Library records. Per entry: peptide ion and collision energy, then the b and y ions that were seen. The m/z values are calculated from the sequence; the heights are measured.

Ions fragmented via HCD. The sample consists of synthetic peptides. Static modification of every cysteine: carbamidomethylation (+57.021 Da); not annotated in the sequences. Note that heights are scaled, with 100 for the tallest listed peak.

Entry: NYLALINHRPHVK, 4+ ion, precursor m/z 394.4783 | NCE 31
147.113	41	y1
240.650	2	y4++
246.181	23	y2
258.489	3	y6+++
278.114	8	b2
296.503	1	y7+++
318.701	3	y5++
334.198	7	y8+++
371.893	14	y9+++
383.240	2	y3
387.230	20	y6++
391.198	7	b3
395.572	13	y10+++
444.252	55	y7++
480.293	74	y4
500.794	100	y8++
557.336	63	y9++
592.854	62	y10++
636.394	11	y5
649.396	5	y11++
773.453	12	y6
887.496	20	y7
1000.580	5	y8

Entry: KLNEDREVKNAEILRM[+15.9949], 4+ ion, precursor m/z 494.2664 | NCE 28
166.053	16	y1
274.665	5	y4++
322.154	13	y2
374.705	4	y6++
433.233	15	b11+++
435.238	43	y3
458.922	17	y11+++
476.248	20	b12+++
485.272	8	b4
492.759	16	b8++
497.265	37	y12+++
513.942	4	b13+++
540.279	4	y13+++
545.308	6	y9++
548.323	64	y4
556.807	18	b9++
578.293	54	y14+++
603.671	5	b15+++
613.828	7	b10++
615.988	100	y15+++
677.365	22	y5
713.868	13	b12++
748.402	11	y6
770.410	4	b13++

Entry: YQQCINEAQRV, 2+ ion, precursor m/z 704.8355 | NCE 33
274.187	10	y2
292.129	46	b2
402.246	9	y3
420.188	9	b3
473.283	23	y4
580.218	4	b4
602.326	12	y5
716.369	57	y6
829.453	37	y7
989.483	70	y8
1117.542	100	y9

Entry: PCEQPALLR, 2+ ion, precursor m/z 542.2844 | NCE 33
175.119	44	y1
258.091	50	b2
387.133	21	b3
515.192	21	b4
569.377	100	y5
697.436	28	y6
826.478	64	y7
986.509	68	y8

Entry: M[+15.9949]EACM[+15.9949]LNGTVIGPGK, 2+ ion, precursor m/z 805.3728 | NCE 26
147.113	6	y1
204.134	2	y2
277.085	31	b2
301.187	33	y3
348.122	27	b3
358.208	100	y4
471.293	41	y5
508.153	7	b4
570.361	9	y6
631.815	7	y12++
655.188	4	b5
667.334	8	y13++
671.409	2	y7
728.430	25	y8
768.273	11	b6
842.473	32	y9
882.315	6	b7
955.557	25	y10
1040.385	3	b9
1102.593	24	y11
1139.453	6	b10
1252.537	10	b11
1262.623	23	y12
1309.558	4	b12
1333.660	21	y13

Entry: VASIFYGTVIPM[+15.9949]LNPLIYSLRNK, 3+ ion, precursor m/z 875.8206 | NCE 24
171.113	10	b2
258.145	23	b3
371.229	11	b4
518.297	15	b5
681.361	8	b6
780.436	14	y6
787.940	100	y13++
844.482	62	y14++
894.016	23	y15++
944.540	22	y16++
973.051	99	y17++
1054.582	89	y18++
1103.657	11	y9
1128.116	51	y19++
1228.175	15	y21++
1574.872	16	y13

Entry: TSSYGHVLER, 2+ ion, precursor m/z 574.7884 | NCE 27
175.119	21	y1
189.087	23	b2
276.119	8	b3
304.162	11	y2
327.190	17	y5++
355.701	16	y6++
417.246	33	y3
437.233	30	y7++
439.182	1	b4
480.749	100	y8++
496.204	2	b5
516.314	33	y4
524.265	58	y9++
633.263	11	b6
653.373	35	y5
710.394	94	y6
732.331	11	b7
845.415	5	b8
873.458	40	y7
960.490	58	y8
974.458	8	b9
1047.522	7	y9

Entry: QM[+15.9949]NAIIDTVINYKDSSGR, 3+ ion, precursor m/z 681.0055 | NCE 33
136.073	16	Y immonium
175.119	6	y1
232.140	2	y2
276.101	11	b2
319.172	4	y3
325.167	5	y6++
390.144	4	b3
406.204	48	y4
406.698	7	y7++
461.181	9	b4
463.720	18	y8++
520.262	30	y9++
521.231	41	y5
569.796	11	y10++
574.265	10	b5
620.320	33	y11++
649.326	46	y6
677.833	45	y12++
687.349	1	b6
734.376	70	y13++
790.918	27	y14++
812.390	45	y7
826.436	9	y15++
883.458	10	y16++
926.433	100	y8
1039.517	82	y9
1138.585	15	y10
1239.633	13	y11
1354.660	20	y12
1467.744	11	y13

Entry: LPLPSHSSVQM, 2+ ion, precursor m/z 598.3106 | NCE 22
150.058	9	y1
211.144	14	b2
278.117	22	y2
324.228	14	b3
377.185	2	y3
410.222	1	b8++
436.700	1	y8++
459.756	3	b9++
464.217	1	y4
493.242	4	y9++
523.785	100	b10++
541.769	27	y10++
551.249	1	y5
645.372	4	b6
732.404	2	b7
775.340	1	y7
819.436	3	b8
872.393	30	y8
918.504	34	b9
985.477	10	y9
1046.563	12	b10
1082.530	3	y10

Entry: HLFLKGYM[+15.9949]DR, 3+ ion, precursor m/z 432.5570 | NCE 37
175.119	61	y1
251.150	100	b2
290.146	14	y2
300.626	1	y4++
348.713	6	b6++
393.184	12	y6++
398.219	51	b3
437.181	16	y3
449.726	2	y7++
511.303	11	b4
523.260	1	y8++
600.245	7	y4
639.398	1	b5
657.266	42	y5
696.419	2	b6
785.361	11	y6
898.445	3	y7

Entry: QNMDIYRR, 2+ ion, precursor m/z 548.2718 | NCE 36
175.119	85	y1
243.109	17	b2
304.187	100	y4++
361.701	9	y5++
461.216	6	b7++
484.243	11	y7++
489.176	3	b4
494.283	6	y3
607.367	23	y4
722.394	5	y5
853.435	6	y6
921.425	10	b7

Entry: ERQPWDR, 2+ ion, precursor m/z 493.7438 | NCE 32
175.119	100	y1
286.151	22	b2
287.143	7	y4++
290.146	10	y2
351.172	3	y5++
414.210	20	b3
429.222	78	y6++
476.225	13	y3
511.262	1	b4
573.278	73	y4
697.342	12	b5
701.337	26	y5
812.369	74	b6

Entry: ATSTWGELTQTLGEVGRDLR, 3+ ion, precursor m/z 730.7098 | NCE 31
173.092	11	b2
175.119	4	y1
288.203	27	y2
358.214	1	y6++
361.172	3	b4
403.230	1	y3
451.246	1	y8++
547.251	2	b5
558.312	2	y10++
622.341	5	y11++
672.865	14	y12++
715.421	1	y6
729.407	19	y13++
793.928	14	y14++
822.439	100	y15++
915.479	50	y16++
966.003	17	y17++
1009.519	25	y18++
1060.043	1	y19++